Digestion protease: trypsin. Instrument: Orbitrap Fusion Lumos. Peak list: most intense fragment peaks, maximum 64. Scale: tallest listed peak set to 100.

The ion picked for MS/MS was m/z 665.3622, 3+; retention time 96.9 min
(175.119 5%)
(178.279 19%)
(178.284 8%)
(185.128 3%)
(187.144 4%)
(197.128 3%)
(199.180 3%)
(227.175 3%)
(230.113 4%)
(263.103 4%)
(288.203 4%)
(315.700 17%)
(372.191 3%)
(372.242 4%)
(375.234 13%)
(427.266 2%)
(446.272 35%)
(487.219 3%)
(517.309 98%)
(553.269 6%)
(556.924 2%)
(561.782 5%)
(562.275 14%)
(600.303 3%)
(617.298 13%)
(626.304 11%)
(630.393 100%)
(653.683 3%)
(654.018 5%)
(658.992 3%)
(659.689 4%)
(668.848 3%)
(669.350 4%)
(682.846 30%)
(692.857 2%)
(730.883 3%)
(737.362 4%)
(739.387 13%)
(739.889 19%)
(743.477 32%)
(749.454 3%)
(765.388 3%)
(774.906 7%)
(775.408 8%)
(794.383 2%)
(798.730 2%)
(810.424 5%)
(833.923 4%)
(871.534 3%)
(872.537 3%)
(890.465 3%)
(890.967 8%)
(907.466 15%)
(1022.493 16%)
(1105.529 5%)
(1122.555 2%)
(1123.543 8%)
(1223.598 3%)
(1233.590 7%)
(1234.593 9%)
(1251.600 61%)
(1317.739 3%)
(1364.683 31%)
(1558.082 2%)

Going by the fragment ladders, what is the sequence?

The precursor ion at m/z 665.3622 carries charge 3+, so its neutral mass is 1993.065 Da.

y series, C-terminal end first, starting from the mass of water plus a proton (19.018):
y1 175.119: +156.101 = R
y2 288.203: +113.084 = L/I
y3 375.234: +87.031 = S
y4 446.272: +71.038 = A
y5 517.309: +71.037 = A
y6 630.393: +113.084 = L/I
y7 743.477: +113.084 = L/I
y8 871.534: +128.057 = Q
Difference between MH+ and the last y ion: 1122.54 = unidentified residues

b ladder (N-terminus first), start = proton (1.007):
b ion 372.191: +371.184 = unidentified residues
b ion 487.219: +115.028 = D
b ion 600.303: +113.084 = L/I
b ion 737.362: +137.059 = H
b ion 794.383: +57.021 = G
b ion 907.466: +113.083 = L/I
b ion 1022.493: +115.027 = D
b ion 1123.543: +101.050 = T
b ion 1251.600: +128.057 = Q
b ion 1364.683: +113.083 = L/I

Reading, N- to C-terminus: [371.184]DLHGLDTQLLAASLR (unresolved stretches are given as masses). Read L as L or I.

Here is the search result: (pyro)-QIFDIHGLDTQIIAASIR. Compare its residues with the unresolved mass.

(pyro)-QIF weighs 371.185, for the gap of 371.184.
Calculated mass 1993.063 Da; observed 1993.065 Da.

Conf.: firm
Annotation: {"175.119": "y1", "288.203": "y2", "375.234": "y3", "446.272": "y4", "517.309": "y5", "630.393": "y6", "315.700": "y6 2+", "743.477": "y7", "372.242": "y7 2+", "871.534": "y8", "372.191": "b3", "487.219": "b4", "600.303": "b5", "737.362": "b6", "794.383": "b7", "907.466": "b8", "1022.493": "b9", "1123.543": "b10", "562.275": "b10 2+", "1251.600": "b11", "626.304": "b11 2+", "1364.683": "b12", "682.846": "b12 2+", "739.387": "b13 2+", "774.906": "b14 2+", "810.424": "b15 2+", "427.266": "y8-H2O 2+", "1105.529": "b10-H2O", "553.269": "b10-H2O 2+", "1233.590": "b11-H2O", "617.298": "b11-H2O 2+", "197.128": "a2", "1223.598": "a11", "659.689": "precursor-NH3 3+", "185.128": "internal IA", "199.180": "internal II-CO", "227.175": "internal II", "230.113": "internal TQ", "263.103": "internal FD", "739.889": "b13 2+ iso1", "775.408": "b14 2+ iso1", "872.537": "y8 iso1", "1234.593": "b11-H2O iso1"}